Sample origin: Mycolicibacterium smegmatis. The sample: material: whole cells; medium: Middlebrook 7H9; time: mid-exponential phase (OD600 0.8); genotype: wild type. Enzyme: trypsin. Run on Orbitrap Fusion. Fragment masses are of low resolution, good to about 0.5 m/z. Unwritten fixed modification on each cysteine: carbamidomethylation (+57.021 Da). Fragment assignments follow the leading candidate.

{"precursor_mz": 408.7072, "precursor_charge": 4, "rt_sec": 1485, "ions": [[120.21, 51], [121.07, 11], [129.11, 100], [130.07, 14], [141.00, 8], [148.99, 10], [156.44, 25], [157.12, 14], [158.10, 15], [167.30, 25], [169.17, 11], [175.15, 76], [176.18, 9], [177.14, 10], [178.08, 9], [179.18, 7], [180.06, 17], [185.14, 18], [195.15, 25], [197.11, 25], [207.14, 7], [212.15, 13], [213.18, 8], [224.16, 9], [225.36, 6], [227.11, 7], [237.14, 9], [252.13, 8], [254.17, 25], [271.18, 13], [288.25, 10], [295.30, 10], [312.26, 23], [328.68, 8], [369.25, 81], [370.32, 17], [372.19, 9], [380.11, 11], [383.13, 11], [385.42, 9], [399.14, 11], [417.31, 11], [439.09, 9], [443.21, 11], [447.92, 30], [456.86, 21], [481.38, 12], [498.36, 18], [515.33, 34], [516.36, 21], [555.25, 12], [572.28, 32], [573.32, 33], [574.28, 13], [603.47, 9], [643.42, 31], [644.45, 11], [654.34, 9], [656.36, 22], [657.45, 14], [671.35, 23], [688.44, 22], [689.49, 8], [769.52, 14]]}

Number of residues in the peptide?
The peptide has 14 residues.

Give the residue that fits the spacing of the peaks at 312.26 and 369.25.
Difference 56.99, in line with glycine (G) (residue mass 57.02).

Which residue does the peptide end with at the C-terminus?
Arginine, symbol R.

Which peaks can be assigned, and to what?
imm(F) (120.21); y1-17 (158.10); y1 (175.15); b2-17 (254.17); b2 (271.18); y2 (312.26); y3 (369.25); y3 iso1 (370.32); y7^2 (417.31); b8^2 (456.86); y8^2 (481.38); b4 (515.33); y4 (516.36); b5-17 or y5-18 (555.25); b5 (572.28); y5 (573.32); y5 iso1 (574.28); b6-17 (654.34); b6 (671.35)

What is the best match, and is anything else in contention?
NREDGVKLM[+15.9949]GFGHR, 0.99

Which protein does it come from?
Citrate synthase (gltA, A0R417), residues 301 to 314.

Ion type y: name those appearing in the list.
y1, y2, y3, y4, y5, y7 and y8.

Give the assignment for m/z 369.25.
At m/z 369.25 the ion is y3, which denotes the last 3 residues (GHR), charge 1+.